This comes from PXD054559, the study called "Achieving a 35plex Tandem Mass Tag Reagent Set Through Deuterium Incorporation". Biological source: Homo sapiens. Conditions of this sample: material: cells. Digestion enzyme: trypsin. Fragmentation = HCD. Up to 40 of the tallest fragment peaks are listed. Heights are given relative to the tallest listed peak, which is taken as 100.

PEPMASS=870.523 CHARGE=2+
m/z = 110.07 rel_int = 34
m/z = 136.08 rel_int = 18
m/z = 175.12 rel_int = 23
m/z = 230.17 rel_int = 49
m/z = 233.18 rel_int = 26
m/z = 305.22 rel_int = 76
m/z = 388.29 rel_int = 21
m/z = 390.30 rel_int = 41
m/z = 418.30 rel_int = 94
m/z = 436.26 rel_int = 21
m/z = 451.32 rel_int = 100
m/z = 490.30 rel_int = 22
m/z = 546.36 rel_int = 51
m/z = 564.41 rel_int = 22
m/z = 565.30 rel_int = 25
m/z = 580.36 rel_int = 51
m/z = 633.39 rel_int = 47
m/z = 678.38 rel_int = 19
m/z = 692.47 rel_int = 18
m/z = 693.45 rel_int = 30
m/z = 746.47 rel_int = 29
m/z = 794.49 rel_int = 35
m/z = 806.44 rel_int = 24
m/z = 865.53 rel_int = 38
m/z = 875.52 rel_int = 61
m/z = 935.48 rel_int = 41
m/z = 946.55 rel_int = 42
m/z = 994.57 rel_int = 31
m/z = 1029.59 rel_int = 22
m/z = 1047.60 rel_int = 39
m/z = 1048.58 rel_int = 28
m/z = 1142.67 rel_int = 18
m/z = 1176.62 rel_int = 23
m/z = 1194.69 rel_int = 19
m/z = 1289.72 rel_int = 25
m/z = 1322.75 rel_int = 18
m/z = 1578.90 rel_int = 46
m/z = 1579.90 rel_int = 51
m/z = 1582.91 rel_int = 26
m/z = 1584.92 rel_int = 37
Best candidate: [+304.2071]-IQSLEATIEK[+304.2071] 0.99
PTMs: a TMTpro tag on the N-terminus and a TMTpro tag on K10; Molecular formula: C65[13C]14H136N14[15N]4O24; Bond coverage: 9 of 9; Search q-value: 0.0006; Organism: Homo sapiens; Neutral mass: 1739.031 Da
Peak labels:
- y1, 451.32
- y2, 580.36
- y3, 693.45
- y4, 794.49
- y5, 865.53
- y6, 994.57
- y8, 1194.69
- y9, 1322.75
- b1, 418.30
- b2, 546.36
- b3, 633.39
- b4, 746.47
- b5, 875.52
- b6, 946.55
- b7, 1047.60
- b9, 1289.72
- b7-H2O, 1029.59
- b8-H2O, 1142.67
- a1, 390.30
- tag ion, 305.22